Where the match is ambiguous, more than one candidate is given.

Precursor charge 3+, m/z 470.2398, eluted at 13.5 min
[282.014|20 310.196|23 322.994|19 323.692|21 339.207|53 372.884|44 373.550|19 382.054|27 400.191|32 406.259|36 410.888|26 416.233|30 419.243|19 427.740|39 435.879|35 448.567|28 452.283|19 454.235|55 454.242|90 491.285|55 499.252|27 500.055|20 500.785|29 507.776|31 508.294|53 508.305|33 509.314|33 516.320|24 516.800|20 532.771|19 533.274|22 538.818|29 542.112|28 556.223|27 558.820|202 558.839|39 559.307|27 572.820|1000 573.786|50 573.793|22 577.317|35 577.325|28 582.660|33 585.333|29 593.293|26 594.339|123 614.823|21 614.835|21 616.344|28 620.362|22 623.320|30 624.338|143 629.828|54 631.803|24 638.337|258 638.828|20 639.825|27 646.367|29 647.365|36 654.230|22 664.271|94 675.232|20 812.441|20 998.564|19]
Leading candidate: YVRNLVRNEMD
Match confidence: secure, 99%
Mods: none
Bond coverage: 9 of 10
Source protein: BH3-interacting domain death agonist (Bid, P70444)
Protein positions: 185-195
Species: Mus musculus
Residues whose order the peaks leave open: R7-N8
Assignments:
| m/z | ion |
|---|---|
| 323.692 | b5^2+ |
| 400.191 | int RNE |
| 419.243 | b3 |
| 508.294 | b8^2+ |
| 533.274 | b4 |
| 572.820 | b9^2+ |
| 573.786 | y9^2+ |
| 623.320 | y10^2+ |
| 629.828 | b10-NH3^2+ |
| 638.337 | b10^2+ |
| 646.367 | b5 |
| 664.271 | y5 |
| 998.564 | b8-NH3 |

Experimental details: organism=Mus musculus. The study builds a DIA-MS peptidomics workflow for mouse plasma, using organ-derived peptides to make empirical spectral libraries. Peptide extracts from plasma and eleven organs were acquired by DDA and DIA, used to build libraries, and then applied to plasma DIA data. Conditions of this sample: material: liver; extract: endogenous peptide extract. The samples were not digested with a protease. Instrument of acquisition: timsTOF HT.